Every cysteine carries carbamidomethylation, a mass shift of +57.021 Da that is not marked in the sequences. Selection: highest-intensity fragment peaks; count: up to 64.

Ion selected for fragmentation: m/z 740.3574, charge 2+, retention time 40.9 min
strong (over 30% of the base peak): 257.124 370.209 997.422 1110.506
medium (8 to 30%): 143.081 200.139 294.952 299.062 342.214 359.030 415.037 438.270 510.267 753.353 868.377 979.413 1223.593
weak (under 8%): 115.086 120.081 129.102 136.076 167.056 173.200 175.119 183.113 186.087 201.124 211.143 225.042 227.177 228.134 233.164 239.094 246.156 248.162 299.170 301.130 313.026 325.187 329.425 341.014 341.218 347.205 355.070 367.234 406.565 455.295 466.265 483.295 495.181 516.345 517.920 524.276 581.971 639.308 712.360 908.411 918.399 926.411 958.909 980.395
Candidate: (carb)-ARVIEDNEYTAR [probable, 90%]
Chemical formula: C61H98N20O23 | Monoisotopic mass: 1478.7114 Da | Precursor error: -7.5 ppm | Bonds covered: 9 of 11 | Neutral mass: 1478.700 Da | Stretches of unproven order: A1-V3
Peak identities: 175.119 = y1; 246.156 = y2; 347.205 = y3; 510.267 = y4; 639.308 = y5; 753.353 = y6; 868.377 = y7; 997.422 = y8; 1110.506 = y9; 979.413 = y8-H2O; 980.395 = y8-NH3; 136.076 = immonium Y

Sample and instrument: The sample material stems from Homo sapiens. Fragmentation used: HCD.